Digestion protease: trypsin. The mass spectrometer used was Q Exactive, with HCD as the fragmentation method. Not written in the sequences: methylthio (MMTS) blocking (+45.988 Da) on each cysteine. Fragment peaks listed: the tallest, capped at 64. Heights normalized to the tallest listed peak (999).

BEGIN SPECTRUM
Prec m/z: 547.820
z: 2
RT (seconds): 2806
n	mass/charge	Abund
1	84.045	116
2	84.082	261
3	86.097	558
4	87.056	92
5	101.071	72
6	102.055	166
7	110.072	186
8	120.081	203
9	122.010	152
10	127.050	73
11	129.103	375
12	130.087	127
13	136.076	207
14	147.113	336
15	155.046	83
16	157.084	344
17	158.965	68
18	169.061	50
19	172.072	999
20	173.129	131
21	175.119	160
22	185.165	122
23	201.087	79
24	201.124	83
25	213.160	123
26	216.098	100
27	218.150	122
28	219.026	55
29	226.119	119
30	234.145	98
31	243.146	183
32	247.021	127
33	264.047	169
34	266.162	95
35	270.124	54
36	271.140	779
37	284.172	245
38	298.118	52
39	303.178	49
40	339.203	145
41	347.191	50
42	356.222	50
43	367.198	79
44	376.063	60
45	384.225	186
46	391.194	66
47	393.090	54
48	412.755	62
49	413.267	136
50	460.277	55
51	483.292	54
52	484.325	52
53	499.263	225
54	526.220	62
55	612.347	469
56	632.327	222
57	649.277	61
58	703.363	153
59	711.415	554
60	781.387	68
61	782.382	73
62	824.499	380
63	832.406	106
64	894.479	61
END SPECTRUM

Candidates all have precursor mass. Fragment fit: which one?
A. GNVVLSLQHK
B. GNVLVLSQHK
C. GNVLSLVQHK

Answer: B, GNVLVLSQHK.

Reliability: confident, 99%
Identified fragments:
| m/z | ion |
|---|---|
| 147.113 | y1 |
| 284.172 | y2 |
| 499.263 | y4 |
| 612.347 | y5 |
| 711.415 | y6 |
| 824.499 | y7 |
| 412.755 | y7(2+) |
| 172.072 | b2 |
| 271.140 | b3 |
| 384.225 | b4 |
| 483.292 | b5 |
| 129.103 | y1-H2O |
| 130.087 | y1-NH3 |
| 266.162 | y2-H2O |
| 155.046 | b2-NH3 |
| 367.198 | b4-NH3 |
| 243.146 | a3 |
| 173.129 | int LS-CO |
| 185.165 | int VL-CO |
| 201.124 | int LS |
| 213.160 | int VL |
| 216.098 | int SQ |
| 84.045 | immonium Q-NH3 |
| 84.082 | immonium K-NH3 |
| 86.097 | immonium L/I |
| 87.056 | immonium N |
| 101.071 | immonium Q |
| 110.072 | immonium H |
Probably mixed in: CNEAGDIEAK/2 at m/z 548.23, with y2 218.150, b2 264.047, y3 347.191, b3 393.090, y4 460.277, y6 632.327, y7 703.363, y8 832.406